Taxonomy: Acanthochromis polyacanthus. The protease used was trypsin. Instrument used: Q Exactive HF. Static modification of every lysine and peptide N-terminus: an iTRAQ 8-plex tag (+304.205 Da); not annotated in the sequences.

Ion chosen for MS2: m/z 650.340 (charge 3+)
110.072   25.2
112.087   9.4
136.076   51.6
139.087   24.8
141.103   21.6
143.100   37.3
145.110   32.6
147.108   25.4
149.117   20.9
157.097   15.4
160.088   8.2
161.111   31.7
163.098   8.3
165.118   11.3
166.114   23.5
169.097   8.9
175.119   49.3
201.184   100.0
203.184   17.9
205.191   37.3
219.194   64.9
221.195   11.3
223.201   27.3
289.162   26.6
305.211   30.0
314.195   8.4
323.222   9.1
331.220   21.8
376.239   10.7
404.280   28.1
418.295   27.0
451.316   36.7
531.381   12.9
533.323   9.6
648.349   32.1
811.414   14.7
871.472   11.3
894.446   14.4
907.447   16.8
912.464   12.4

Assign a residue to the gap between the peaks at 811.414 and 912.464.
Difference 101.050, in line with threonine (T) (residue mass 101.048).

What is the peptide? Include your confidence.
  VEDYTLPAYFDRR (confidence 99%)

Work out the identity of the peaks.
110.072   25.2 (?)
112.087   9.4 (R-NH3 immonium)
136.076   51.6 (Y immonium)
139.087   24.8 (?)
141.103   21.6 (?)
143.100   37.3 (?)
145.110   32.6 (?)
147.108   25.4 (?)
149.117   20.9 (?)
157.097   15.4 (?)
160.088   8.2 (?)
161.111   31.7 (?)
163.098   8.3 (?)
165.118   11.3 (?)
166.114   23.5 (y(2) 2+)
169.097   8.9 (?)
175.119   49.3 (y(1))
201.184   100.0 (?)
203.184   17.9 (?)
205.191   37.3 (?)
219.194   64.9 (?)
221.195   11.3 (?)
223.201   27.3 (?)
289.162   26.6 (?)
305.211   30.0 (whole tag)
314.195   8.4 (y(2)-NH3)
323.222   9.1 (?)
331.220   21.8 (y(2))
376.239   10.7 (?)
404.280   28.1 (b(1))
418.295   27.0 (?)
451.316   36.7 (?)
531.381   12.9 (?)
533.323   9.6 (b(2))
648.349   32.1 (b(3))
811.414   14.7 (b(4))
871.472   11.3 (?)
894.446   14.4 (b(5)-H2O)
907.447   16.8 (y(7)-NH3)
912.464   12.4 (b(5))

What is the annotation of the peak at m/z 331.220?
You are looking at y(2) at m/z 331.220, which corresponds to the last 2 residues (RR), charge 1+.

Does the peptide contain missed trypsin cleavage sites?
Yes, 1; the enzyme did not cut after R12.

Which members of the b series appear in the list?
b1, b2, b3, b4 and b5.